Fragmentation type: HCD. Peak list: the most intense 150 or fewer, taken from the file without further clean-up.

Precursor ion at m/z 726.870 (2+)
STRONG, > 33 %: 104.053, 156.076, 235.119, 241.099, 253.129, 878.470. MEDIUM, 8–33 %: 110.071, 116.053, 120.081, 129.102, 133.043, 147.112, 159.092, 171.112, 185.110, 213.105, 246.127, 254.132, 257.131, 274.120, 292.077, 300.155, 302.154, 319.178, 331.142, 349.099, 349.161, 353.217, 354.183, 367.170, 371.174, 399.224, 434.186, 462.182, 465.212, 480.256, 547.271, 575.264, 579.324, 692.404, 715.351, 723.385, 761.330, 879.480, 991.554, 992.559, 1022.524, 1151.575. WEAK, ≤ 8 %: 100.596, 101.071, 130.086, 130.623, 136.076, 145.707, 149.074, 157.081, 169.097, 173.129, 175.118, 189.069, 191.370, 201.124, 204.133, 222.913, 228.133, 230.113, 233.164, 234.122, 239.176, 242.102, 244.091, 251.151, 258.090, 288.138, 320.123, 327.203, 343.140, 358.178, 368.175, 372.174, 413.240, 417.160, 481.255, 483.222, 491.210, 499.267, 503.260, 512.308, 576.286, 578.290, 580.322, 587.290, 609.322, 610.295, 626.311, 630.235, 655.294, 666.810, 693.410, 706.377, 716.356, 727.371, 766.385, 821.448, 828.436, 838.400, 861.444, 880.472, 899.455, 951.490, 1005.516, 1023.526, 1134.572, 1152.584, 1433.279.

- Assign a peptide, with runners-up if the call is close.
  LGMC(cam)LGELVINPH, probability 99%

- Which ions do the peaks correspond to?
  - y1, 156.076
- y2, 253.129
- y3, 367.170
- y4, 480.256
- y5, 579.324
- y6, 692.404
- y7, 821.448
- y8, 878.470
- y9, 991.554
- y10, 1151.575
- b2, 171.112
- b3, 302.154
- b4, 462.182
- b5, 575.264
- b7, 761.330
- y2-H2O, 235.119
- y3-H2O, 349.161
- y8-NH3, 861.444
- a4, 434.186
- a5, 547.271
- int(GM), 189.069
- int(IN), 228.133
- int(C(cam)L-CO), 246.127
- int(C(cam)L), 274.120
- int(MC(cam)), 292.077
- int(LGE), 300.155
- int(VIN), 327.203
- int(C(cam)LG), 331.142
- int(GMC(cam)), 349.099
- int(GELV), 399.224
- int(LGEL), 413.240
- imm M, 104.053
- imm H, 110.071
- imm C(cam), 133.043
- y1 M+1, 157.081
- y2 M+1, 254.132
- y3 M+1, 368.175
- y4 M+1, 481.255
- y5 M+1, 580.322
- y6 M+1, 693.410
- y8 M+1, 879.480
- y9 M+1, 992.559
- y10 M+1, 1152.584

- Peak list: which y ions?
  y1, y2, y3, y4, y5, y6, y7, y8, y9 and y10.

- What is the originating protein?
  Tuftelin-interacting protein 11 (TFIP11, Q9UBB9), residues 616 to 628.

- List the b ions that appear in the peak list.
  b2, b3, b4, b5 and b7.